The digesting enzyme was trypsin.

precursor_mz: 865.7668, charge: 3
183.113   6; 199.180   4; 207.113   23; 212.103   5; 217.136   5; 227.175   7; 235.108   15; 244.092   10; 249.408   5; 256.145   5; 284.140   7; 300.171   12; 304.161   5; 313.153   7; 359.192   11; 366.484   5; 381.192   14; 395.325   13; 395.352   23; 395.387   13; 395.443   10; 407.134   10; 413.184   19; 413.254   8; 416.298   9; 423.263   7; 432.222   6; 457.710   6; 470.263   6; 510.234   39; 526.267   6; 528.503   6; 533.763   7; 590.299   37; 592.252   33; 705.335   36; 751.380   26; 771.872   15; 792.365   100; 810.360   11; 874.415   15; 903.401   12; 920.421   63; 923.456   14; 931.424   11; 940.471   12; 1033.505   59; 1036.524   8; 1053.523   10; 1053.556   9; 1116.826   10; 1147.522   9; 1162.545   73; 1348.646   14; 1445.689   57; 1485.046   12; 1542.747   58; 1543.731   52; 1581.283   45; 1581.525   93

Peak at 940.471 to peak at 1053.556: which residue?
Difference 113.085, in line with leucine or isoleucine (L/I) (residue mass 113.084).

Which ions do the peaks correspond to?
- y2, 304.161
- y3, 432.222
- y4, 592.252
- y5, 705.335
- y6, 792.365
- y7, 920.421
- y8, 1033.505
- y9, 1162.545
- y10, 1348.646
- y11, 1445.689
- y12, 1542.747
- y12²⁺, 771.872
- b2, 227.175
- b9, 940.471
- b10, 1053.556
- y7-NH3, 903.401
- b9-NH3, 923.456
- b10-NH3, 1036.524
- a2, 199.180
- internal NE, 244.092
- internal PW-CO, 256.145
- internal PW, 284.140
- internal PPW, 381.192
- internal PWE, 413.184
- internal PPWE, 510.234
- internal PWEL, 526.267
- internal PPWELQ, 751.380

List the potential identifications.
LIANEGVDQIPPWELQSLC[Carbamidomethyl]QER [0.99]

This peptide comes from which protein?
Mitochondrial proton/calcium exchanger protein (A0A5K4F3M2), residues 338 to 359.

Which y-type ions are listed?
y2, y3, y4, y5, y6, y7, y8, y9, y10, y11 and y12.

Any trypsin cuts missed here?
None were missed.

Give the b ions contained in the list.
b2, b9 and b10.